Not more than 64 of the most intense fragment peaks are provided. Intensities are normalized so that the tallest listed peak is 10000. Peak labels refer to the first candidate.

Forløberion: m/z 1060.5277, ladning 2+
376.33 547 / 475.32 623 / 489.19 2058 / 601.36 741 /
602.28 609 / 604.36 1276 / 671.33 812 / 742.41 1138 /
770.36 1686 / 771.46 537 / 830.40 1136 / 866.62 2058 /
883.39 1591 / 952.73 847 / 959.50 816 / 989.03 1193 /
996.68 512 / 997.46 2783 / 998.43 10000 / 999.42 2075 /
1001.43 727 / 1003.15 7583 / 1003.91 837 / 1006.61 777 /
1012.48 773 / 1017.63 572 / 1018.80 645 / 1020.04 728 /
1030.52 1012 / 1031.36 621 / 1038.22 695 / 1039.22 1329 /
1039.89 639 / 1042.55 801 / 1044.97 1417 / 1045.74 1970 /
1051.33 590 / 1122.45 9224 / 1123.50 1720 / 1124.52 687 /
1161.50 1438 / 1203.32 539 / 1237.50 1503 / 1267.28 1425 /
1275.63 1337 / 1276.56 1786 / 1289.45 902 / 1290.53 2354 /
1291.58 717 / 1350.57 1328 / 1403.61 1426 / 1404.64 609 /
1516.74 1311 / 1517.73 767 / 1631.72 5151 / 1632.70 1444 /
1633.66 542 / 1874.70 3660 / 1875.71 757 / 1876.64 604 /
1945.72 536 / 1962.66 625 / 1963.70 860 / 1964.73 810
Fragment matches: 489.19 y4+ | 604.36 y5+ +D | 830.40 y7+ +LI | 959.50 y8+ +E | 1122.45 y9+ +Y | 1237.50 y10+ +D | 1350.57 y11+ +I | 602.28 b4+ | 671.33 b5+ +S[Dehydrated] | 770.36 b6+ +V | 883.39 b7+ +I | 998.43 b8+ +D | 1161.50 b9+ +Y | 1290.53 b10+ +E | 1403.61 b11+ +L | 1516.74 b12+ +I | 1631.72 b13+ +D | 1874.70 b15+ +QD | 1945.72 b16+ +A | 742.41 a6+ | 1051.33 precursor-H2O++ | 771.46 b6+ 13C | 999.42 b8+ 13C | 1123.50 y9+ 13C | 1291.58 b10+ 13C | 1404.64 b11+ 13C | 1517.73 b12+ 13C | 1632.70 b13+ 13C | 1875.71 b15+ 13C
What it could be:
1) [TMT6plex]-AEDGS[Dehydrated]VIDYELIDQDAR (60%)
2) [TMT6plex]-AED[Dehydrated]GSVIDYELIDQDAR (20%)
3) [TMT6plex]-AE[Dehydrated]DGSVIDYELIDQDAR (10%)
Protein match: Annexin A2 (Anxa2, P07356)
Protein positions: 180-196
Measured neutral mass: 2119.041 Da

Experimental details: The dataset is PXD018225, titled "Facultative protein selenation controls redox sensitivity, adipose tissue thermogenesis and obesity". The sample material stems from Mus musculus. Peptides were generated by digestion with trypsin. Tandem mass spectra were obtained on LTQ Orbitrap Velos by means of CID fragmentation. Fragments were measured at unit resolution, so match them within 0.5 m/z.